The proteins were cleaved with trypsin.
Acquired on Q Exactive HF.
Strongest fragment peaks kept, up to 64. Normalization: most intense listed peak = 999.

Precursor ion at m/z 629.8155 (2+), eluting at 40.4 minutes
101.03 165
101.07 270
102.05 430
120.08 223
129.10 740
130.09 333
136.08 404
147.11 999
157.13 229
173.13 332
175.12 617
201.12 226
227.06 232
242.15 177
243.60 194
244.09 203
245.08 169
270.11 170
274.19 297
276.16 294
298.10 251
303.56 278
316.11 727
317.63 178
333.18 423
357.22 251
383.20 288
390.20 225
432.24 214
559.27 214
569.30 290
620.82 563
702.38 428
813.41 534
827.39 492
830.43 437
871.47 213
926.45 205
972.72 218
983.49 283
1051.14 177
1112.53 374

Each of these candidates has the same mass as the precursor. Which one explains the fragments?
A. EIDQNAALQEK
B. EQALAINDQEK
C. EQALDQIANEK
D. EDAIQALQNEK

Answer: D

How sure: secure
Ion assignments: 147.11 y1; 276.16 y2; 390.20 y3; 702.38 y6; 830.43 y7; 245.08 b2; 316.11 b3; 983.49 b9; 1112.53 b10; 129.10 y1-H2O; 130.09 y1-NH3; 813.41 y7-NH3; 227.06 b2-H2O; 298.10 b3-H2O; 102.05 a1; 620.82 p-H2O²⁺; 242.15 int IQ; 244.09 int NE; 101.07 immonium Q